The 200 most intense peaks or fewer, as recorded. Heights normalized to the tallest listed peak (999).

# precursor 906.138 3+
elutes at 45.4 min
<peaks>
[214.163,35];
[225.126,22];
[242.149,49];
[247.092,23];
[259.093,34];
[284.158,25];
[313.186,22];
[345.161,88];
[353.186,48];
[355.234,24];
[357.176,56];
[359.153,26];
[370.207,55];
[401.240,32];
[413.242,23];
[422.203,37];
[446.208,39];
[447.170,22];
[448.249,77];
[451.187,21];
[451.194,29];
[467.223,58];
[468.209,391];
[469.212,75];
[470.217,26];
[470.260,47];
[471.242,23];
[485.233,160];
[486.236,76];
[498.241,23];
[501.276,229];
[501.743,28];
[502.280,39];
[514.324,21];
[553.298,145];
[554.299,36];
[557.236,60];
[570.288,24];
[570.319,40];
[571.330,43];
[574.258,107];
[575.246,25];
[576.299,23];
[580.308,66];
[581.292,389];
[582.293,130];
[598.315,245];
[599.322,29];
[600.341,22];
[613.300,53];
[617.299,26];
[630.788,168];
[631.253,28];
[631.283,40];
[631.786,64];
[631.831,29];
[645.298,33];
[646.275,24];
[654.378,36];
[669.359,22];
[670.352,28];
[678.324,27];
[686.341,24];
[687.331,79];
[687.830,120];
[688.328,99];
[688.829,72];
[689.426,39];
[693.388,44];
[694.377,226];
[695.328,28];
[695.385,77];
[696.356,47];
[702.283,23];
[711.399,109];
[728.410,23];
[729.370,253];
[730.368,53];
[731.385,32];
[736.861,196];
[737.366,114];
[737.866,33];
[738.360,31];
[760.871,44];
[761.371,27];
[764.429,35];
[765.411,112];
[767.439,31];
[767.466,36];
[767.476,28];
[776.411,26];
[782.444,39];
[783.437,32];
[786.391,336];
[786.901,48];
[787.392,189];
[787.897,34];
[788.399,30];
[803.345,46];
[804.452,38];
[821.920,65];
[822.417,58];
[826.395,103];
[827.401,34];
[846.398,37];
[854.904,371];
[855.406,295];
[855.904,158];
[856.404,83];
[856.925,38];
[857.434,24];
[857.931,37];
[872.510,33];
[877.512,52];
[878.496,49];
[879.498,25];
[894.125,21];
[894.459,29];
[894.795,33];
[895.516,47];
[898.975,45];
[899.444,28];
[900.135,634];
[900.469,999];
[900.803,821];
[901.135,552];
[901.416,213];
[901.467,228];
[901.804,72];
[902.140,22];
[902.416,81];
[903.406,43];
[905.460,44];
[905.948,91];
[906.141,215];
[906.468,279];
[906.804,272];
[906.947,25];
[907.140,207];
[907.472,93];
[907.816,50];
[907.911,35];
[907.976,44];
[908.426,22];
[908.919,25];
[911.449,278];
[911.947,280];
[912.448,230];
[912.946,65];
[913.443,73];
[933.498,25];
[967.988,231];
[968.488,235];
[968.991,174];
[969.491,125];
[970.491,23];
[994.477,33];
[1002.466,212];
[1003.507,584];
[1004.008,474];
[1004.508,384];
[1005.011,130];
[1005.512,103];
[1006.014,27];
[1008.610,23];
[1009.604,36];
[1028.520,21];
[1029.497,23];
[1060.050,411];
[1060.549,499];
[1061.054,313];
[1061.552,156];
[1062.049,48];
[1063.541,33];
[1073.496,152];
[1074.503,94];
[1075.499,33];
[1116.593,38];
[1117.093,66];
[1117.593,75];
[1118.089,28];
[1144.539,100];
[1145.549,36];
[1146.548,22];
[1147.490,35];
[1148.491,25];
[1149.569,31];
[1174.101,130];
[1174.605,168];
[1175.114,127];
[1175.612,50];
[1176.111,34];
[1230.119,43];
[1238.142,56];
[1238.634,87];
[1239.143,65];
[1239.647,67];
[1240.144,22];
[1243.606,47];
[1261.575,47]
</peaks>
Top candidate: QLQDIIAILGMEELSEEDKLSVSR (very high)
Calculated monoisotopic mass: 2715.4001 Da | Share of listed intensity explained: 69% | Measured neutral mass: 2715.392 Da
Explained peaks: b2-NH3 (225.126); b2 (242.149); int EE (259.093); b3-NH3 (353.186); int AILG (355.234); int LQD (357.176); b3 (370.207); y4 (448.249); b4-H2O (467.223); b4-NH3 (468.209); b4-NH3 iso1 (469.212); b4-NH3 iso2 (470.217); int LQDI (470.260); b4 (485.233); b4 iso1 (486.236); a5 (570.319); b5-H2O (580.308); b5-NH3 (581.292); b5-NH3 iso1 (582.293); b5 (598.315); b5 iso1 (599.322); y11²⁺ (631.831); y12-NH3²⁺ (687.830); y12-NH3²⁺ iso1 (688.328); y12-NH3²⁺ iso2 (688.829); y6 (689.426); b6-H2O (693.388); b6-NH3 (694.377); b6-NH3 iso1 (695.385); y12²⁺ (696.356); b6 (711.399); y13²⁺ (760.871); y13²⁺ iso1 (761.371); b7-H2O (764.429); b7-NH3 (765.411); b7 (782.444); y7 (804.452); y14²⁺ (826.395); y15-NH3²⁺ (846.398); y15²⁺ (854.904); y15²⁺ iso1 (855.406); y15²⁺ iso2 (855.904); y15²⁺ iso3 (856.404); b8-H2O (877.512); b8-NH3 (878.496); b8-NH3 iso1 (879.498); b8 (895.516); prec-H2O³⁺ (900.135); prec-H2O³⁺ iso1 (900.469); prec-H2O³⁺ iso2 (900.803); prec-H2O³⁺ iso3 (901.135); prec³⁺ (906.141); prec³⁺ iso1 (906.468); prec³⁺ iso2 (906.804); prec³⁺ iso3 (907.140); y16²⁺ (911.449); y16²⁺ iso1 (911.947); y16²⁺ iso2 (912.448); y16²⁺ iso3 (912.946); y8 (933.498); y17²⁺ (967.988); y17²⁺ iso1 (968.488); y17²⁺ iso2 (968.991); y17²⁺ iso3 (969.491); y18²⁺ (1003.507); y18²⁺ iso1 (1004.008); y18²⁺ iso2 (1004.508); y18²⁺ iso3 (1005.011); b9 (1008.610); y19²⁺ (1060.050); y19²⁺ iso1 (1060.549); y19²⁺ iso2 (1061.054); y19²⁺ iso3 (1061.552); y20²⁺ (1116.593); y20²⁺ iso1 (1117.093); y20²⁺ iso2 (1117.593); y20²⁺ iso3 (1118.089); y10 (1149.569); y21²⁺ (1174.101); y21²⁺ iso1 (1174.605); y21²⁺ iso2 (1175.114); y21²⁺ iso3 (1175.612); y22²⁺ (1238.142); y22²⁺ iso1 (1238.634); y22²⁺ iso2 (1239.143); y22²⁺ iso3 (1239.647)
Probably co-isolated: NMVTGAAQMDGAILVVAATDGPMPQTR, charge 3, m/z 905.78; its peaks: b3 (345.161); b4 (446.208); y4 (501.276); b7 (645.298); y6 (729.370); y7 (786.391); y8 (901.416); y9 (1002.466); y10 (1073.496); y11 (1144.539); b12 (1147.490); y12 (1243.606)

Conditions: Sample: Flavobacterium sp. F52. Recorded for this sample: strain: DSM2064 (UW101); material: whole cells; medium: minimal A medium with xyloglucan. The enzyme used for digestion was trypsin. What were the spectra measured on? Orbitrap Fusion.